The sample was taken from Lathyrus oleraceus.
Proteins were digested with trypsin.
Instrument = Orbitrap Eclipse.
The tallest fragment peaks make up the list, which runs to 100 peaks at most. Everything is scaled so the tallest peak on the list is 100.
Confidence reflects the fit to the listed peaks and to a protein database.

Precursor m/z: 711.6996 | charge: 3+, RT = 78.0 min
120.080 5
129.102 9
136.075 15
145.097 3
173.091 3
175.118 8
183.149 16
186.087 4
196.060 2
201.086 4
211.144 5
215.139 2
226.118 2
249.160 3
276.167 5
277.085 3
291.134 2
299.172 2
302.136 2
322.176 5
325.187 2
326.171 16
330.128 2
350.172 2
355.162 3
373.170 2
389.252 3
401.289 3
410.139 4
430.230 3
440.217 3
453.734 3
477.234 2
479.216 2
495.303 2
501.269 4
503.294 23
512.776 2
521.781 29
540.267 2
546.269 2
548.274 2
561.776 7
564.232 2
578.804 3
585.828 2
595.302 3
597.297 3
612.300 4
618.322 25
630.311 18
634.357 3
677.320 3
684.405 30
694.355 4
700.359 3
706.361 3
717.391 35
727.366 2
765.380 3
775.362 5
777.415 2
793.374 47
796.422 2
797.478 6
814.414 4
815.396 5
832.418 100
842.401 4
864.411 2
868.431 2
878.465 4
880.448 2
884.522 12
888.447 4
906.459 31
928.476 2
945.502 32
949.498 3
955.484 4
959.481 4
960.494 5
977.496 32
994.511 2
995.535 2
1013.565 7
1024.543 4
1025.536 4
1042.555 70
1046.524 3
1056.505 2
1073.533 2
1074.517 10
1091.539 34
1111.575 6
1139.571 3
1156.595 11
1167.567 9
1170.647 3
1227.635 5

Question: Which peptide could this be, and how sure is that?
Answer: KTAEAEYLANPLDVDNLTR
Probability correct: 99%
Not ruled out: -

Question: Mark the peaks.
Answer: 175.118 -> y1 +R; 276.167 -> y2 +T; 389.252 -> y3 +L; 503.294 -> y4 +N; 618.322 -> y5 +D; 717.391 -> y6 +V; 832.418 -> y7 +D; 945.502 -> y8 +L; 1042.555 -> y9 +P; 521.781 -> y9 2+; 1156.595 -> y10 +N; 578.804 -> y10 2+; 1227.635 -> y11 +A; 430.230 -> b4; 501.269 -> b5 +A; 630.311 -> b6 +E; 793.374 -> b7 +Y; 906.459 -> b8 +L; 453.734 -> b8 2+; 977.496 -> b9 +A; 1091.539 -> b10 +N; 546.269 -> b10 2+; 700.359 -> y6-NH3; 814.414 -> y7-H2O; 815.396 -> y7-NH3; 928.476 -> y8-NH3; 1024.543 -> y9-H2O; 1025.536 -> y9-NH3; 512.776 -> y9-H2O 2+; 1139.571 -> y10-NH3; 612.300 -> b6-H2O; 775.362 -> b7-H2O; 888.447 -> b8-H2O; 959.481 -> b9-H2O; 1073.533 -> b10-H2O; 1074.517 -> b10-NH3; 864.411 -> b16-NH3 2+; 765.380 -> a7; 878.465 -> a8; 949.498 -> a9; 145.097 -> TA-CO internal; 173.091 -> TA internal; 183.149 -> PL-CO internal; 186.087 -> AN internal; 201.086 -> AE internal; 211.144 -> PL internal; 215.139 -> LT internal; 299.172 -> LAN internal; 302.136 -> TAE internal; 325.187 -> NPL internal; 326.171 -> PLD internal; 330.128 -> EAE internal; 373.170 -> TAEA internal; 440.217 -> NPLD internal; 477.234 -> AEYL internal; 540.267 -> PLDVD internal; 136.075 -> imm(Y)

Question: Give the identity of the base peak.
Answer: The m/z 832.418 peak is y7, meaning the last 7 residues (DVDNLTR), charge 1+.

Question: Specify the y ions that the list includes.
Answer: y1, y2, y3, y4, y5, y6, y7, y8, y9, y10 and y11.

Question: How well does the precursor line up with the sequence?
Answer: Referenced to the computed m/z of 711.6989, the error is +0.9 ppm.